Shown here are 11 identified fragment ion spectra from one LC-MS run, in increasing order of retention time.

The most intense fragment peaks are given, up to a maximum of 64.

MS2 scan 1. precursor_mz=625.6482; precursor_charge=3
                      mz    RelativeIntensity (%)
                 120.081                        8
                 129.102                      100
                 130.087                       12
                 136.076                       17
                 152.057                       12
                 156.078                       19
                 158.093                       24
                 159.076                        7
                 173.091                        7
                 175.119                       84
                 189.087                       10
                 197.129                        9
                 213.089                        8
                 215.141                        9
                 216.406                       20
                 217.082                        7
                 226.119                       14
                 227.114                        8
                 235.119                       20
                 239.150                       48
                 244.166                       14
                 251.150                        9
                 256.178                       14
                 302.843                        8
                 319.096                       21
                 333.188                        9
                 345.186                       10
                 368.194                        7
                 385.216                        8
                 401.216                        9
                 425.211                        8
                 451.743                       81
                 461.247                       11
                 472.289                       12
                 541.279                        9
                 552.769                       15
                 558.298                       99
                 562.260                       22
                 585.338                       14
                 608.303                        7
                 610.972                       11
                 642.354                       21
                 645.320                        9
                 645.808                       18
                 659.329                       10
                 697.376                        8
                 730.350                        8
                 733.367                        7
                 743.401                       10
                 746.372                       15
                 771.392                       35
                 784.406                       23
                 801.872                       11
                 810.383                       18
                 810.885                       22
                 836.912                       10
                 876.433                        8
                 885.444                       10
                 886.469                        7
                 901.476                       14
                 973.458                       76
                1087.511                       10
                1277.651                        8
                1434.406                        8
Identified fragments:
- y1, 175.12
- y3, 333.19
- y4, 461.25
- y5, 558.30
- y7(2+), 401.22
- y8(2+), 451.74
- y10(2+), 552.77
- y12(2+), 645.81
- y15(2+), 810.38
- b2, 256.18
- b3, 385.22
- b5, 585.34
- b6, 642.35
- b7, 771.39
- b9, 973.46
- b12(2+), 659.33
- y1-NH3, 158.09
- y5-NH3, 541.28
- y6-NH3, 697.38
- y7-NH3, 784.41
- y8-NH3, 885.44
- y10-NH3, 1087.51
- y15-NH3(2+), 801.87
- b2-NH3, 239.15
- b2-NH3(2+), 120.08
- b3-NH3, 368.19
- a7, 743.40
- int(SA), 159.08
- int(TS), 189.09
- int(ES), 217.08
- int(PQ), 226.12
- int(TSR), 345.19
- y15(2+)+i, 810.89
ID: VRETVGESDTSRPQSAR (secure)
Molecular formula: C74H127N27O30
Mass error: -0.8 ppm
Bond coverage: 11 of 16
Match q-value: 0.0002
Measured neutral mass: 1873.923 Da
Order not shown by the fragments: V1-R2, T4-V5, S8-D9, S11-R12, S15-A16

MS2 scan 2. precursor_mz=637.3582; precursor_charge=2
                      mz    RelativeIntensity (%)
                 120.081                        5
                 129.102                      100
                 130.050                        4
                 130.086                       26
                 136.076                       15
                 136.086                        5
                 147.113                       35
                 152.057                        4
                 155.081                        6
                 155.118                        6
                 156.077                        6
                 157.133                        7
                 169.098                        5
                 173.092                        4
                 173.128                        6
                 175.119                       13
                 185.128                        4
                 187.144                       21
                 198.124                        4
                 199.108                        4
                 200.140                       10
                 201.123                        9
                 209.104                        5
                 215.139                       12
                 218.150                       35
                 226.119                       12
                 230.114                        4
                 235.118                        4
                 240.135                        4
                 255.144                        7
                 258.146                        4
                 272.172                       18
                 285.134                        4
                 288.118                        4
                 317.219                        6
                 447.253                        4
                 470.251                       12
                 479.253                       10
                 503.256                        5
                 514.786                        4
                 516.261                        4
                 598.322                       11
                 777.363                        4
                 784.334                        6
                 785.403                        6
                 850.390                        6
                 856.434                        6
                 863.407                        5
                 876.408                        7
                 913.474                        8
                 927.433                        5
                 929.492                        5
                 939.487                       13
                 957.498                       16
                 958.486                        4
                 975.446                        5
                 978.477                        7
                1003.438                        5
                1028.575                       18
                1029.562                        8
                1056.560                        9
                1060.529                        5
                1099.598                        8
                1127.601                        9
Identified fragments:
- y1, 147.11
- y2, 218.15
- y3, 317.22
- b8, 957.50
- b8(2+), 479.25
- b9, 1056.56
- b10, 1127.60
- y1-H2O, 129.10
- y1-NH3, 130.09
- y2-H2O, 200.14
- y2-NH3, 201.12
- b8-H2O, 939.49
- b8-H2O(2+), 470.25
- a9, 1028.58
ID: KLREEEATVAK (probable)
Molecular formula: C54H96N16O19
Mass error: -1.5 ppm
Bond coverage: 3 of 10
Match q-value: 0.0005
Measured neutral mass: 1272.702 Da
Order not shown by the fragments: K1-T8

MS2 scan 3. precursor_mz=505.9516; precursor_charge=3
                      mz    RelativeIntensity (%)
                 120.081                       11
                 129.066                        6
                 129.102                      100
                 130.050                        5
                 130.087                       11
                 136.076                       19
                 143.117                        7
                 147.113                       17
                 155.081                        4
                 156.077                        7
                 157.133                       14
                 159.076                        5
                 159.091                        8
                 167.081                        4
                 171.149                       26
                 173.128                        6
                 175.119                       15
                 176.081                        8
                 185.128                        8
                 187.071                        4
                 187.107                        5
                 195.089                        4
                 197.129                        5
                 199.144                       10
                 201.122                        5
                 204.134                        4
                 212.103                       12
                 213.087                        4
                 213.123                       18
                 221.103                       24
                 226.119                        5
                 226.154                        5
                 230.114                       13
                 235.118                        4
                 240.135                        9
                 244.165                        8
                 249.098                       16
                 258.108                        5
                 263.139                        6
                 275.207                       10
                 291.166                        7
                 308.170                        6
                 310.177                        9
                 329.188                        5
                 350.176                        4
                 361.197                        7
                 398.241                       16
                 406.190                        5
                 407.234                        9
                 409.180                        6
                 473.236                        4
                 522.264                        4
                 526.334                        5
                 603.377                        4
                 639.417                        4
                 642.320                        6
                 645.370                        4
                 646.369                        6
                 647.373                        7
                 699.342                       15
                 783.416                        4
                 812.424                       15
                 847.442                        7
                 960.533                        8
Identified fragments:
- y1, 147.11
- y2, 275.21
- y5, 603.38
- y7, 847.44
- y8, 960.53
- b2, 185.13
- y1-H2O, 129.10
- y1-NH3, 130.09
- a2, 157.13
ID: LAGGEKLEDTQVKK (probable)
Molecular formula: C65H114N18O23
Mass error: +1.7 ppm
Bond coverage: 6 of 13
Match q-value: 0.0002
Measured neutral mass: 1514.833 Da
Order not shown by the fragments: L1-A2, G3-K6, E8-D9, T10-V12

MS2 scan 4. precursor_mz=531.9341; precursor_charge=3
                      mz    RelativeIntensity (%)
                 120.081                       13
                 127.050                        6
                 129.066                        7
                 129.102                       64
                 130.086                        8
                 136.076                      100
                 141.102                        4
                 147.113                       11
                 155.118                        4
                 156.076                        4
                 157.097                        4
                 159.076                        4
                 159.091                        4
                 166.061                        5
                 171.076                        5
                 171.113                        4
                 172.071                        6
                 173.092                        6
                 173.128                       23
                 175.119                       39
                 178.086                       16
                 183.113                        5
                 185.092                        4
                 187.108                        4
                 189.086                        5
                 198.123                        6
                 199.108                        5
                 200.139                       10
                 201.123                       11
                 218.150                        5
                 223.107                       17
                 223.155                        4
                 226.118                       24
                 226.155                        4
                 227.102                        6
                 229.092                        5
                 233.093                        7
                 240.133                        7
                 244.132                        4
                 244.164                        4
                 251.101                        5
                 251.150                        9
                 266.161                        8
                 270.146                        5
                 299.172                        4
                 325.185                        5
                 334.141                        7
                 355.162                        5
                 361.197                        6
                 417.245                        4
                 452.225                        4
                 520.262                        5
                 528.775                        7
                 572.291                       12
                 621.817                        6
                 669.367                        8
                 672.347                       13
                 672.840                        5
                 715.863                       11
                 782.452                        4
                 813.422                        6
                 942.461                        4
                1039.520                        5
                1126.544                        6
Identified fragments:
- y1, 175.12
- y3, 417.25
- y8(2+), 528.78
- y9(2+), 572.29
- y10(2+), 621.82
- y11(2+), 672.35
- y12(2+), 715.86
- b2, 251.10
- y6-NH3, 813.42
- y7-NH3, 942.46
- y8-NH3, 1039.52
- y8-NH3(2+), 520.26
- y9-NH3, 1126.54
- b2-H2O, 233.09
- b3-H2O, 334.14
- a2, 223.11
- int(SP-CO), 157.10
- int(ST-H2O), 171.08
- int(TV-CO), 173.13
- int(TV-H2O), 183.11
- int(SP), 185.09
- int(VS), 187.11
- int(ST), 189.09
- int(PE-CO), 199.11
- int(TV), 201.12
- int(PE), 227.10
- int(PEQ), 355.16
- Y immonium, 136.08
ID: YSTVSPEQERLER (secure)
Molecular formula: C67H108N20O25
Mass error: +0.6 ppm
Bond coverage: 7 of 12
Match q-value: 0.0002
Measured neutral mass: 1592.780 Da
Order not shown by the fragments: P6-R10, L11-E12

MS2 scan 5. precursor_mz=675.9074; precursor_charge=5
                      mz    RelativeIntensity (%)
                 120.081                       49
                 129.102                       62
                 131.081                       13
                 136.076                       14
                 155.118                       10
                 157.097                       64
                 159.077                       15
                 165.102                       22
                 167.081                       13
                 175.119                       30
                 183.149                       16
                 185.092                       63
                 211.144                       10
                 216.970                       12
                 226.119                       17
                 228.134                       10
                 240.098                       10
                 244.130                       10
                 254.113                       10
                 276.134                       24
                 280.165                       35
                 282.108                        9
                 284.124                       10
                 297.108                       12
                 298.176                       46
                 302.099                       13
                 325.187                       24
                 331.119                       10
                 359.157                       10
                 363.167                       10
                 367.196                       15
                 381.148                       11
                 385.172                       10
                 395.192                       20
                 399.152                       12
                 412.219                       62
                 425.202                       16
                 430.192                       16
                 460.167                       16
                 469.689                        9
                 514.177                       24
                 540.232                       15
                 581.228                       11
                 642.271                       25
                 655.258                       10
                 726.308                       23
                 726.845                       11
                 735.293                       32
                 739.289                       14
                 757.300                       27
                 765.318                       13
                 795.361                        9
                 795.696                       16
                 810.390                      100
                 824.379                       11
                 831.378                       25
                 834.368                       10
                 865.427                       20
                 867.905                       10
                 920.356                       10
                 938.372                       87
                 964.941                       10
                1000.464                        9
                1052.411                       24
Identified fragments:
- y1, 175.12
- y7, 831.38
- y14(2+), 810.39
- y15(2+), 867.91
- y17(2+), 964.94
- y18(2+), 1000.46
- y22(3+), 795.36
- y23(3+), 824.38
- b2, 276.13
- b3, 363.17
- b7, 735.29
- b8, 834.37
- y6-NH3(2+), 359.16
- y9-H2O(2+), 540.23
- int(DPA), 284.12
- int(ADD), 302.10
- int(PAPT), 367.20
- int(AGHD), 381.15
- int(PSAE), 385.17
- F immonium, 120.08
- y22(3+)+i, 795.70
ID: FQSAADDVASPSAEAGHDPAPTRHEPETEAER (probable)
Molecular formula: C140H211N43O55
Mass error: -0.9 ppm
Bond coverage: 12 of 31
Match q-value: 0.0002
Measured neutral mass: 3374.501 Da
Order not shown by the fragments: F1-Q2, A4-D7, P11-E14, G16-H17, P19-E25, P26-E31

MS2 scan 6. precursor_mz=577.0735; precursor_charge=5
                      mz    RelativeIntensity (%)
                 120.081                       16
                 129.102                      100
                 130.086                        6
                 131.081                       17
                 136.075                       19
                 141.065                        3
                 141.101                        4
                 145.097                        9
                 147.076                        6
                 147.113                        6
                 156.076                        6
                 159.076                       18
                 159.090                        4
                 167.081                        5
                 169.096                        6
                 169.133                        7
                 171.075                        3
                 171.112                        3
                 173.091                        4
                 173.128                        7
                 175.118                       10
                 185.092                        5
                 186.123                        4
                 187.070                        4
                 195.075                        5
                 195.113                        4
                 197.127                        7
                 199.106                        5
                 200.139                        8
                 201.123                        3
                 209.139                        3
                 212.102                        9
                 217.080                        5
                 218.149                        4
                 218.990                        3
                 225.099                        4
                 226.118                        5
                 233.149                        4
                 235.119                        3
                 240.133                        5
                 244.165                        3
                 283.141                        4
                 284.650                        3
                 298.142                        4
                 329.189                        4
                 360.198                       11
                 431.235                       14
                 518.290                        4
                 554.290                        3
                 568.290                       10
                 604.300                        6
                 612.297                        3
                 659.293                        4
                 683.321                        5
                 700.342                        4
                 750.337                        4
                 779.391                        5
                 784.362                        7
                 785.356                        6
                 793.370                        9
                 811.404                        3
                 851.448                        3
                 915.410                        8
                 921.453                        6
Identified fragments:
- y1, 175.12
- y4, 360.20
- y5, 431.24
- y6, 568.29
- y6(2+), 284.65
- y7, 683.32
- y8, 784.36
- y9, 915.41
- y13(2+), 659.29
- b2, 159.08
- b2-H2O, 141.07
- a2, 131.08
- F immonium, 120.08
ID: ASPNNGQFHQNKIQTSDVMTDHAGGAR (probable)
Molecular formula: C118H185N41O42S
Mass error: -0.4 ppm
Bond coverage: 9 of 26
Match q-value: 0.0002
Measured neutral mass: 2880.331 Da
Order not shown by the fragments: A1-S2, P3-Q14, T15-V18, G24-A26

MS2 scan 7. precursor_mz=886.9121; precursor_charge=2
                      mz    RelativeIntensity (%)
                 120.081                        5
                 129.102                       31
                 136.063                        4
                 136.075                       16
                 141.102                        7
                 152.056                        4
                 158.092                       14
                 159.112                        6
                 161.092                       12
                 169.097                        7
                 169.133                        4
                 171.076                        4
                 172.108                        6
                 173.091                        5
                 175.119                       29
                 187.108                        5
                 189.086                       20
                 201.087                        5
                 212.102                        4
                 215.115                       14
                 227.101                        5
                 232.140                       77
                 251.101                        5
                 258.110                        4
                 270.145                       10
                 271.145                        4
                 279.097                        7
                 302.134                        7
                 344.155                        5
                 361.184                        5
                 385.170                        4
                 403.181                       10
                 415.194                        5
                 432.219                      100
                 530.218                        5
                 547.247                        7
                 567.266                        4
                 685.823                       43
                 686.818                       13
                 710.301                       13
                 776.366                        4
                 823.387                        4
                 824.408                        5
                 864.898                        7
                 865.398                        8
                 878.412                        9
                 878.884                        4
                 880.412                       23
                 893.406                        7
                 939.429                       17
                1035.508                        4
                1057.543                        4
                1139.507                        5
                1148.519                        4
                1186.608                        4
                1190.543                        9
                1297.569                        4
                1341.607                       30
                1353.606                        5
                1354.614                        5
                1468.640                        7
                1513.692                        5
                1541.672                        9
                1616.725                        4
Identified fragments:
- y1, 175.12
- y2, 232.14
- y3, 361.18
- y4, 432.22
- y5, 547.25
- y6, 710.30
- y7, 823.39
- y8, 880.41
- y12(2+), 685.82
- b2, 189.09
- b4, 403.18
- b8, 893.41
- b12, 1341.61
- b14, 1541.67
- y1-NH3, 158.09
- y2-NH3, 215.12
- y3-NH3, 344.16
- y4-NH3, 415.19
- y5-NH3, 530.22
- y10-NH3(2+), 567.27
- y11-NH3, 1190.54
- y12-NH3, 1353.61
- y13-NH3, 1468.64
- b2-H2O, 171.08
- b3-H2O, 270.15
- b4-H2O, 385.17
- a2, 161.09
- a14, 1513.69
- int(SV-CO), 159.11
- int(SV-H2O), 169.10
- int(AE-CO), 173.09
- int(SV), 187.11
- int(AE), 201.09
- int(DY-CO), 251.10
- int(DY), 279.10
- int(SVD), 302.13
- Y immonium, 136.08
- y12-NH3+i, 1354.61
ID: TSVDYGNRGIYDAEGR (secure)
Molecular formula: C74H113N23O28
Mass error: -1.6 ppm
Bond coverage: 10 of 15
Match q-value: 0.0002
Measured neutral mass: 1771.810 Da
Order not shown by the fragments: T1-S2, V3-D4, Y5-R8

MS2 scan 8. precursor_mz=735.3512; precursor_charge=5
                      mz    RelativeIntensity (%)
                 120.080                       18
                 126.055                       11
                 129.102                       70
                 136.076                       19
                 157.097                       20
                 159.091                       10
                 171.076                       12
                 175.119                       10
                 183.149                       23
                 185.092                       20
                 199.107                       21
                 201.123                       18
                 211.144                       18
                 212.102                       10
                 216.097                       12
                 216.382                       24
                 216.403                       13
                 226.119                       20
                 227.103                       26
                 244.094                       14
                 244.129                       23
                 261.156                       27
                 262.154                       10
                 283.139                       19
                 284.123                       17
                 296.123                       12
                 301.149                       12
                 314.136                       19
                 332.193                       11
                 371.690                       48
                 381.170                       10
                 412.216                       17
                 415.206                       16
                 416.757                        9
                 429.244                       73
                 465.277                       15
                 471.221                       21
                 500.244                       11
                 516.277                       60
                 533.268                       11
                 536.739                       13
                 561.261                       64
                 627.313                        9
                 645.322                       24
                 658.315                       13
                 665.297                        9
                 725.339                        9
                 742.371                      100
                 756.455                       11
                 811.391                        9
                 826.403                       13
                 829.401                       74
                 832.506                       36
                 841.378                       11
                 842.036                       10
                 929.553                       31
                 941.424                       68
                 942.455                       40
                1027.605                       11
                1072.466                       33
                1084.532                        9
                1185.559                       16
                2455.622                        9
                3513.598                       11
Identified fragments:
- y2, 261.16
- y3, 332.19
- y4, 429.24
- y5, 516.28
- y6, 645.32
- y7, 742.37
- y7(2+), 371.69
- y8, 829.40
- y8(2+), 415.21
- b5, 561.26
- b6, 658.32
- b8, 826.40
- b9, 941.42
- b9(2+), 471.22
- b10, 1072.47
- b10(2+), 536.74
- b11, 1185.56
- y1-H2O, 129.10
- y2-NH3, 244.13
- y4-NH3, 412.22
- y6-H2O, 627.31
- y7-NH3, 725.34
- y8-H2O, 811.39
- a5, 533.27
- int(SP-CO), 157.10
- int(PL-CO), 183.15
- int(SP), 185.09
- int(EP-CO), 199.11
- int(IS), 201.12
- int(PL), 211.14
- int(SQ), 216.10
- int(EP), 227.10
- int(PAN), 283.14
- int(PAD), 284.12
- int(SPE-H2O), 296.12
- int(GDK), 301.15
- int(SPE), 314.14
ID: SSRTEPPADMLNGDKSKDSSQSSDPLISPESPANK (probable)
Molecular formula: C150H246N44O61S
Mass error: -0.7 ppm
Bond coverage: 13 of 34
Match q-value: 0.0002
Measured neutral mass: 3671.720 Da
Order not shown by the fragments: S1-E5, P7-A8, N12-I27, N34-K35

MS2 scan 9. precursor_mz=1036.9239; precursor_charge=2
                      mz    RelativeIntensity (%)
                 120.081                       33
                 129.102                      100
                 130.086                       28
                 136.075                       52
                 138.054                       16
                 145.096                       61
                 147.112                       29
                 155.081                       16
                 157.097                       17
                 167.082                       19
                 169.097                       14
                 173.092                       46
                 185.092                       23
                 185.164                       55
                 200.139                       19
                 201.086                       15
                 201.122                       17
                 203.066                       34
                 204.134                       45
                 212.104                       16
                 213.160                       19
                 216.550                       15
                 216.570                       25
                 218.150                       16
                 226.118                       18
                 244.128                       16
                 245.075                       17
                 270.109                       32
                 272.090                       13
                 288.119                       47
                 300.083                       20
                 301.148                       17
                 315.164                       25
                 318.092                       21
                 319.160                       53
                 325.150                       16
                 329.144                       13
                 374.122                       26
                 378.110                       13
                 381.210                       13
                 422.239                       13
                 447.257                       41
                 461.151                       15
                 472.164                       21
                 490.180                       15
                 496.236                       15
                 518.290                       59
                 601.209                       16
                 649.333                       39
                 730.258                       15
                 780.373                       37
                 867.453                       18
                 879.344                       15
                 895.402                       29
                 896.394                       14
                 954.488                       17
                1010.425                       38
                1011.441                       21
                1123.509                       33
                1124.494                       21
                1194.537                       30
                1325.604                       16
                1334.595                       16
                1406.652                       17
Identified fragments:
- y1, 147.11
- y2, 204.13
- y3, 319.16
- y4, 447.26
- y5, 518.29
- y6, 649.33
- y7, 780.37
- y8, 895.40
- y9, 1010.43
- y10, 1123.51
- y11, 1194.54
- y12, 1325.60
- b2, 173.09
- b3, 288.12
- b5, 490.18
- y1-H2O, 129.10
- y1-NH3, 130.09
- y3-H2O, 301.15
- b2-H2O, 155.08
- b3-H2O, 270.11
- b5-H2O, 472.16
- b6-H2O, 601.21
- b7-H2O, 730.26
- a2, 145.10
- int(AK), 200.14
- int(DS), 203.07
- int(KD), 244.13
- int(DE), 245.08
- int(DSD-H2O), 300.08
- int(AKD), 315.16
- int(DSD), 318.09
- int(DEE), 374.12
- int(SDEE), 461.15
ID: TADSDEEMALDDMMAKDGK (secure)
Molecular formula: C81H133N21O36S3
Mass error: -2.5 ppm
Bond coverage: 15 of 18
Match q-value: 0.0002
Measured neutral mass: 2071.833 Da
Order not shown by the fragments: T1-A2, S4-D5

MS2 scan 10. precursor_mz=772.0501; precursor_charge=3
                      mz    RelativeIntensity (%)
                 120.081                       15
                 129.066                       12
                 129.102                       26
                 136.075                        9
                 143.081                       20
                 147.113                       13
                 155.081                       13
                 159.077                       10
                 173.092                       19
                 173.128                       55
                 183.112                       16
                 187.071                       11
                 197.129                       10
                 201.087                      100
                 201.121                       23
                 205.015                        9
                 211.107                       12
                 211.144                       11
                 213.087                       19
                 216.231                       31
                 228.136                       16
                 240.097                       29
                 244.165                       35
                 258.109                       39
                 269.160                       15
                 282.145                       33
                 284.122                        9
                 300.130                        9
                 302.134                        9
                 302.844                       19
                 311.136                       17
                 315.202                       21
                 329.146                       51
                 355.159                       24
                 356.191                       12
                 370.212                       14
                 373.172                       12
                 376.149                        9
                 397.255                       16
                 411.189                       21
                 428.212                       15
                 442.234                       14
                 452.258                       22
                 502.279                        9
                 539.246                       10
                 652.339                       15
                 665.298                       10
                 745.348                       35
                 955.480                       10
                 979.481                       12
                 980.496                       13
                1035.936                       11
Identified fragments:
- y1, 147.11
- y2, 244.17
- y3, 315.20
- y4, 452.26
- y9, 979.48
- b2, 211.11
- b3, 282.15
- b4, 411.19
- b5, 539.25
- y1-H2O, 129.10
- a2, 183.11
- int(AEQ-H2O), 311.14
- int(AEQ), 329.15
- int(QVQ), 356.19
- int(VAEQ), 428.21
ID: [Gln->pyro-Glu]-QVAEQLAEQVQQAQQAEHAPK (secure)
Molecular formula: C98H156N30O35
Mass error: -2.8 ppm
Bond coverage: 9 of 20
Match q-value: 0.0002
Measured neutral mass: 2313.128 Da
Order not shown by the fragments: Q1-V2, L6-Q12, A13-E17

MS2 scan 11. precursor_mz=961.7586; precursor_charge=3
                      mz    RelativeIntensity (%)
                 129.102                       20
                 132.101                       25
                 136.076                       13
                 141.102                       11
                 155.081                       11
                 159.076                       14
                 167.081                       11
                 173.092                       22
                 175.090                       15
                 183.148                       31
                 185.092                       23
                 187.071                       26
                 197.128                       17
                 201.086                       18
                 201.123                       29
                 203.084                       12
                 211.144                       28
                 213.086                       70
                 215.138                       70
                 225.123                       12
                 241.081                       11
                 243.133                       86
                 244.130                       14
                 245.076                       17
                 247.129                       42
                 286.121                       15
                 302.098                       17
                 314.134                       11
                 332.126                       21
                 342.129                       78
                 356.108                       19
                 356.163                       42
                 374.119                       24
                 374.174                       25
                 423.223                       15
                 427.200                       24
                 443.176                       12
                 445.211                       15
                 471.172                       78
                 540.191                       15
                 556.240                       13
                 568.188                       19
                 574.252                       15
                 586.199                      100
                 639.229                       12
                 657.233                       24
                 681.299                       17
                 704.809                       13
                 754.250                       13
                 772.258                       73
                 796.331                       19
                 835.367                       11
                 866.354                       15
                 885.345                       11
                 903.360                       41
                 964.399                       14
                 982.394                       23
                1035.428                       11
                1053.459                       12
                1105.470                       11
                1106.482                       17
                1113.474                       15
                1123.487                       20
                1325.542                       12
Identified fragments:
- y1, 132.10
- y2, 247.13
- y8, 903.36
- b2, 243.13
- b3, 374.17
- b4, 445.21
- b5, 574.25
- b7, 866.35
- b9, 1123.49
- y8-H2O, 885.35
- b2-H2O, 225.12
- b3-H2O, 356.16
- b4-H2O, 427.20
- b5-H2O, 556.24
- b9-H2O, 1105.47
- b12-H2O(2+), 704.81
- a2, 215.14
- int(ATA), 244.13
- int(DAD), 302.10
- int(MAE), 332.13
- int(PDE), 342.13
- int(DEE-H2O), 356.11
- int(DEE), 374.12
- int(PLPD), 423.22
- int(PDEE), 471.17
- int(PDEED), 586.20
- int(PDEEDA), 657.23
- Y immonium, 136.08
ID: ELMAEYEKEMATAAAMPLPDEEDADL (probable)
Molecular formula: C122H191N27O47S3
Mass error: -0.3 ppm
Bond coverage: 9 of 25
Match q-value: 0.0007
Measured neutral mass: 2882.254 Da
Order not shown by the fragments: E1-L2, Y6-E7, K8-E9, M10-L18, P19-A24

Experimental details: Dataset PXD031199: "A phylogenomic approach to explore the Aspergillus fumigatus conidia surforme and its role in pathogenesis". Experimental condition: material: conidial surface peptides (trypsin shaving); medium: potato dextrose agar. The proteins were cleaved with trypsin. Instrument | Q Exactive HF.